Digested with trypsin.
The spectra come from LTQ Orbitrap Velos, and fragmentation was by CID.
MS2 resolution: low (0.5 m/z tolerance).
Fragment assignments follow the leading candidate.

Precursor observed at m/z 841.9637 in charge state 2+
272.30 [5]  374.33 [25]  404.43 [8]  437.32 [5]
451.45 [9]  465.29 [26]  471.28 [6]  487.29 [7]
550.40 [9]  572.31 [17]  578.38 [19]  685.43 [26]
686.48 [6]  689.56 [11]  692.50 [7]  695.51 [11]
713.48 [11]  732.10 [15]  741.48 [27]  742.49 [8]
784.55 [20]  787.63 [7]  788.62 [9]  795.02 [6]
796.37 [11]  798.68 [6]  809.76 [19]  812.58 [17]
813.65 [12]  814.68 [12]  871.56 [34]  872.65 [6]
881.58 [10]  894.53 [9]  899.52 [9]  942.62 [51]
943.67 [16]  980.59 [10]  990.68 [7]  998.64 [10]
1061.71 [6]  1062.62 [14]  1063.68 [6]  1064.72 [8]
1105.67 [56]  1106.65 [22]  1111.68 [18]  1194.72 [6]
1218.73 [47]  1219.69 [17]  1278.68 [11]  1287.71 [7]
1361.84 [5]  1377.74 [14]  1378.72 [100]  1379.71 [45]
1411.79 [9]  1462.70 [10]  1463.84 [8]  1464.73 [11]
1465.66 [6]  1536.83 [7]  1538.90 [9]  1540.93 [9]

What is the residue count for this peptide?
The peptide has 12 residues.

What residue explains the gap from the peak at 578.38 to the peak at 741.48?
Measured gap 163.10 versus residue mass 163.06: a match to tyrosine (Y).

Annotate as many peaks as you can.
  272.30 y2
  471.28 y4
  572.31 y5
  685.43 y6
  784.55 y7
  871.56 y8
  942.62 y9
  1105.67 y10
  1218.73 y11
  465.29 b1
  578.38 b2
  741.48 b3
  812.58 b4
  899.52 b5
  998.64 b6
  1111.68 b7
  1411.79 b10
  881.58 b5-18
  980.59 b6-18
  1194.72 b8-18
  437.32 a1
  550.40 a2
  713.48 a3
  686.48 y6 iso1
  742.49 b3 iso1
  813.65 b4 iso1
  872.65 y8 iso1
  943.67 y9 iso1
  1106.65 y10 iso1
  1219.69 y11 iso1

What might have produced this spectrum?
[iTRAQ8plex]-C[Carbamidomethyl]LYASVLTAQPR - 0.99

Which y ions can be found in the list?
y2, y4, y5, y6, y7, y8, y9, y10 and y11.

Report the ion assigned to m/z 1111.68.
m/z 1111.68 = b7; the first 7 residues (CLYASVL), charge 1+.

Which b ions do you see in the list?
b1, b2, b3, b4, b5, b6, b7 and b10.